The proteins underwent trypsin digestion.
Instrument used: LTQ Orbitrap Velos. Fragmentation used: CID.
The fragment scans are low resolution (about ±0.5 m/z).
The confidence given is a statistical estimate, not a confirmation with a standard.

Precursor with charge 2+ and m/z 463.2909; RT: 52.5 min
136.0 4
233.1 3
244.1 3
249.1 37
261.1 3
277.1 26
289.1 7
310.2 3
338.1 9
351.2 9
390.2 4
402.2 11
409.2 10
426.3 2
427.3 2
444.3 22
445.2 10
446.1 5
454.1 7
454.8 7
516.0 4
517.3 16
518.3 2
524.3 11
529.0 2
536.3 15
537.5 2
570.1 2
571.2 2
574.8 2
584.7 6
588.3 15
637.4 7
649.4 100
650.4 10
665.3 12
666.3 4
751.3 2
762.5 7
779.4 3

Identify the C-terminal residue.
K, lysine.

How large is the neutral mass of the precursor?
By the relation M = (m/z − 1.00728) × 2, M is 924.567 Da.

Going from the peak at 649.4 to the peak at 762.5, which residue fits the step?
The two peaks differ by 113.1; this matches leucine or isoleucine (L/I), residue mass 113.1.

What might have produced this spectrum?
YLIYIIK [99%]

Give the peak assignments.
| m/z | ion |
|---|---|
| 536.3 | y4 |
| 649.4 | y5 |
| 762.5 | y6 |
| 277.1 | b2 |
| 390.2 | b3 |
| 666.3 | b5 |
| 779.4 | b6 |
| 249.1 | a2 |
| 537.5 | y4 13C |
| 650.4 | y5 13C |

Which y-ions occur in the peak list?
y4, y5 and y6.

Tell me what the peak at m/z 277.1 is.
That's b2 at m/z 277.1, in other words the first 2 residues (YL), charge 1+.